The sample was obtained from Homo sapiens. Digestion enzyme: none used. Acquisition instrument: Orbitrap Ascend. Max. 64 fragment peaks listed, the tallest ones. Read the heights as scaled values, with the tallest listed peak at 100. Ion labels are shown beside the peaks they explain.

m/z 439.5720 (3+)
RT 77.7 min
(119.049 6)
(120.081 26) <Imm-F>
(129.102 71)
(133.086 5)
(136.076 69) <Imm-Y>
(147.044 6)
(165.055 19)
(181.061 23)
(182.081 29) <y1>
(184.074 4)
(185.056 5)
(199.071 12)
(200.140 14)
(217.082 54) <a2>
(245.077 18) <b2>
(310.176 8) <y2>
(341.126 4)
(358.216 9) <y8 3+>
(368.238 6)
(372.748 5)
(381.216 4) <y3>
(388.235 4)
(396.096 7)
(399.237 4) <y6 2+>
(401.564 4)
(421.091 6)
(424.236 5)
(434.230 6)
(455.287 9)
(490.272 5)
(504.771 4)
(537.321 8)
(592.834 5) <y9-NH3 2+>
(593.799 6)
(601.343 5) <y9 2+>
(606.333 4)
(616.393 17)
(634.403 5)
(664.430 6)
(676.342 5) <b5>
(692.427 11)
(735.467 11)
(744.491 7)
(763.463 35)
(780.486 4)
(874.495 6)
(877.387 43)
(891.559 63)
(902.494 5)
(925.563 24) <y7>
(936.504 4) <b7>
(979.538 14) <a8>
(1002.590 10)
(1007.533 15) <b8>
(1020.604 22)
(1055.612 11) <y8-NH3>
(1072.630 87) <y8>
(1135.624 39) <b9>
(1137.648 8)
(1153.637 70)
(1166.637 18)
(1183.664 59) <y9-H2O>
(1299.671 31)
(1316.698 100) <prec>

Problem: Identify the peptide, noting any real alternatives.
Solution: {"DEFKRLFAKY": "99%"}